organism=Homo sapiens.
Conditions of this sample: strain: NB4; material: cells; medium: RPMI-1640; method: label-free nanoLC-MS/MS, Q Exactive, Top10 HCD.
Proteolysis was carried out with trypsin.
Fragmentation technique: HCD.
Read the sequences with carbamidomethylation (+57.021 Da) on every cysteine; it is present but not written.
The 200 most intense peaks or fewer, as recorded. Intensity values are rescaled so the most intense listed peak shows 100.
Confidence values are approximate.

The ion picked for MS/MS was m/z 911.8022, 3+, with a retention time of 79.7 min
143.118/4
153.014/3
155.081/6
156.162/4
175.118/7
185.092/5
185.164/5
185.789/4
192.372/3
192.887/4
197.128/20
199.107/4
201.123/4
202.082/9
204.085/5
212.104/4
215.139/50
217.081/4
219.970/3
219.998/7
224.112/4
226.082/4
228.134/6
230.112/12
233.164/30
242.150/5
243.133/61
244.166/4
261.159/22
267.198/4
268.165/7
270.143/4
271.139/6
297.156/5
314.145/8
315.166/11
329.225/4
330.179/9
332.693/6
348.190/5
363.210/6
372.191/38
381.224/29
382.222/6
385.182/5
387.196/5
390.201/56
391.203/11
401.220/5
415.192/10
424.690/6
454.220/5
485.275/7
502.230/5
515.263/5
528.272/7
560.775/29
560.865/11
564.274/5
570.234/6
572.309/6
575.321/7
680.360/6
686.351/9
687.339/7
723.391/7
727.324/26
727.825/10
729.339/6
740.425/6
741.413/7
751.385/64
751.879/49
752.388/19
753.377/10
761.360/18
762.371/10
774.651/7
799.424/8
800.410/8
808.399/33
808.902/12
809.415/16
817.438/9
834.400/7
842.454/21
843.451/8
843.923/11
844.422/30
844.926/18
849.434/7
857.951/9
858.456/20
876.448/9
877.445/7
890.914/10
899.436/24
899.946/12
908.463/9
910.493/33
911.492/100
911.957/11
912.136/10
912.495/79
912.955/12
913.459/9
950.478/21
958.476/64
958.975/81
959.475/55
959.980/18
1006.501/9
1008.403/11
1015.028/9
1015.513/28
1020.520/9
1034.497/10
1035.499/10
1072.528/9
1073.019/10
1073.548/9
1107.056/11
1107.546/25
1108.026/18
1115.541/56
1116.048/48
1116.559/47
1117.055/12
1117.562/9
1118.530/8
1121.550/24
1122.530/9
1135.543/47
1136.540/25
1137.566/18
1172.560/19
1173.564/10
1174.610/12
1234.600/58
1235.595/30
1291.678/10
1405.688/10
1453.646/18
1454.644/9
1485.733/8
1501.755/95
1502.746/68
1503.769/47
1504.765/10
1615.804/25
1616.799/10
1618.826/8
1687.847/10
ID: EIFISNITQANPGIVTCLENHPHK with an M+1 precursor
Match confidence: 90%
Competing matches: none
Modified residues: only the fixed ones
Monoisotopic mass: 2731.3752 Da
Explained intensity: 57%
Bonds covered: 13 of 23
Protein match: Ubiquitin-like modifier-activating enzyme 6 (UBA6, A0AVT1)
Protein positions: 215-238
Order not fixed by the main ion series: E1-I2, S5-N6, T8-Q9, P12-I14, C17-L18, E19-H21, P22-K24
Assignments:
y3 +PHK 381.224
y6 +ENH 761.360
y8 +CL 1034.497
y9 +T 1135.543
y10 +V 1234.600
y13 +PGI 1501.755
y13++ 751.385
y14 +N 1615.804
y14++ 808.399
y15++ +A 843.923
y17++ +TQ 958.476
y18++ +I 1015.028
y20++ +SN 1115.541
b2 +EI 243.133
b3 +F 390.201
b7 817.438
y16-NH3++ 899.436
y18-NH3++ 1006.501
y20-NH3++ 1107.056
b3-H2O 372.191
b4-H2O 485.275
b5-H2O 572.309
b6-H2O 686.351
b6-NH3 687.339
b7-H2O 799.424
b7-NH3 800.410
a2 215.139
PG internal 155.081
IS internal 201.123
SN internal 202.082
NP internal 212.104
NI internal 228.134
TQ internal 230.112
IF-CO internal 233.164
IF internal 261.159
PGI internal 268.165
ISN-H2O internal 297.156
QAN internal 314.145
ISN internal 315.166
FIS-H2O internal 330.179
FIS internal 348.190
TQAN internal 415.192
b3 isotope 391.203
y13++ isotope 751.879
y14++ isotope 808.902
y15++ isotope 844.422
y15++ 2nd isotope 844.926
y17++ isotope 958.975
y17++ 2nd isotope 959.475
y17++ 3rd isotope 959.980
y8 isotope 1035.499
y20++ isotope 1116.048
y20++ 2nd isotope 1116.559
y20++ 3rd isotope 1117.055
y9 isotope 1136.540
y10 isotope 1235.595
y13 isotope 1502.746
y14 isotope 1616.799